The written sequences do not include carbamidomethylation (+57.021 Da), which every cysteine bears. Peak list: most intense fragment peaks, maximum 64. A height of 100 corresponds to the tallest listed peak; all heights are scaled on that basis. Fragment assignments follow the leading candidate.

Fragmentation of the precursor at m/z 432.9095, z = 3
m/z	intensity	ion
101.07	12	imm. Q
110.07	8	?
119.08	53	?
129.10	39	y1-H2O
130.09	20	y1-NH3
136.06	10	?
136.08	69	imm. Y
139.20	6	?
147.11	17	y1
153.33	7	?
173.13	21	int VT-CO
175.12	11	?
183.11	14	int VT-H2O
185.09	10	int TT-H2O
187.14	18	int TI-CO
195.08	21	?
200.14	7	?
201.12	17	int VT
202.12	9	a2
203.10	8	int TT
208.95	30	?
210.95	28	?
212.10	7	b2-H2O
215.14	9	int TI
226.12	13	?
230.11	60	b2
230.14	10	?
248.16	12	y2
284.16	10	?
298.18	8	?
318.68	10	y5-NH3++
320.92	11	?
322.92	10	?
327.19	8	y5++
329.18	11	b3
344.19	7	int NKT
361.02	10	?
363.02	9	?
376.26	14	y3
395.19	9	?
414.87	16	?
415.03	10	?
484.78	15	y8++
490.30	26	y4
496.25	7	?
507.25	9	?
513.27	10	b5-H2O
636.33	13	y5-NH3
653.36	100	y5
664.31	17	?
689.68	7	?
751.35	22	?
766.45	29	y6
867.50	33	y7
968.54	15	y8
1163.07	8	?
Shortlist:
  TQVTTIYNKTK, probability 0.99
Chemical formula: C57H97N15O19
Mass error: -1.4 ppm
Explained intensity: 63%
Bond coverage: 9 of 10
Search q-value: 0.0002
Precursor neutral mass: 1295.707 Da
Stretches of unproven order: T1-Q2

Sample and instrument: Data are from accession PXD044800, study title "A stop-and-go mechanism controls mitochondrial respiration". Taxon: Saccharomyces cerevisiae. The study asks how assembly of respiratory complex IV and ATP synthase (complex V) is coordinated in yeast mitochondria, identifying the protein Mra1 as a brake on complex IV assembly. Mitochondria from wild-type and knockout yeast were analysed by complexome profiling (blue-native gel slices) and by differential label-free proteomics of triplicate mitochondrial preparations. Conditions of this sample: material: mitochondria. Protease for the digest: trypsin. Data were collected on Orbitrap Exploris 480.